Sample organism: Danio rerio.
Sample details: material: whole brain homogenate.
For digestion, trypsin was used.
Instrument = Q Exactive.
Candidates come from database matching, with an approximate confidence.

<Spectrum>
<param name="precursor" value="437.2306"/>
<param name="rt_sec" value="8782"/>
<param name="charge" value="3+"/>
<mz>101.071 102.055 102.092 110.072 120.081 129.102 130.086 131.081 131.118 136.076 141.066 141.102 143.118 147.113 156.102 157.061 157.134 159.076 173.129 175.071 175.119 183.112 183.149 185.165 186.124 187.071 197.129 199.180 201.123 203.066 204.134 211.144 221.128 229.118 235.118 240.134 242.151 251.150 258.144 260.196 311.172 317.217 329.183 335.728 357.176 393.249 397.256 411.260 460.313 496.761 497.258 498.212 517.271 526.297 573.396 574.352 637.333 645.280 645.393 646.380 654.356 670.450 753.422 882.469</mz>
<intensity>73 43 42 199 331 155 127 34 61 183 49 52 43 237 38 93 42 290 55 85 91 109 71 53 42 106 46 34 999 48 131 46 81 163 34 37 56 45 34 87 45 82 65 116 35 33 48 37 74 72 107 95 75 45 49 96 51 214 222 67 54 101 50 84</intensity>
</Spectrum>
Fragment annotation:
147.11,y1 +K
260.20,y2 +L
397.26,y3 +H
526.30,y4 +E
654.36,y5 +Q
753.42,y6 +V
882.47,y7 +E
187.07,b2 +DA
129.10,y1-18
130.09,y1-17
637.33,y5-17
496.76,y8-18^2
497.26,y8-17^2
159.08,a2
357.18,int. QEV
101.07,Q immonium
102.06,E immonium
110.07,H immonium
Match: DALQEVQEHLK 99%
Elemental formula: C56H92N16O20
Theoretical neutral mass: 1308.6674 Da
Share of listed intensity explained: 29%
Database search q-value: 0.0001
Residues whose order the peaks leave open: D1-A2, L3-Q4